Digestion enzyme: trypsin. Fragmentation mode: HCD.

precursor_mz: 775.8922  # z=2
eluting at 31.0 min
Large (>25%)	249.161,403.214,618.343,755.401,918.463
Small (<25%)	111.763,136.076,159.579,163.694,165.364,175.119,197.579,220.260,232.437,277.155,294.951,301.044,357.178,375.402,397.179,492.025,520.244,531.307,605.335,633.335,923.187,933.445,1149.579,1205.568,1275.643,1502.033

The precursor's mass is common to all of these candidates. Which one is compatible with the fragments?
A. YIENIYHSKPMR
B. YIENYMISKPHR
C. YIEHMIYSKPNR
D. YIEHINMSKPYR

A, i.e. YIENIYHSKPMR. Compare the matched b and y ions: 10 for A, 3 for B, 2 for C and 2 for D.

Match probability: 0.99
Peak annotations:
y1 +R 175.119
y3 +PM 403.214
y4 +K 531.307
y5 +S 618.343
y6 +H 755.401
y7 +Y 918.463
b2 +YI 277.155
b4 +EN 520.244
b5 +I 633.335
b7 +YH 933.445
a2 249.161
a5 605.335
internal IEN 357.178
imm(Y) 136.076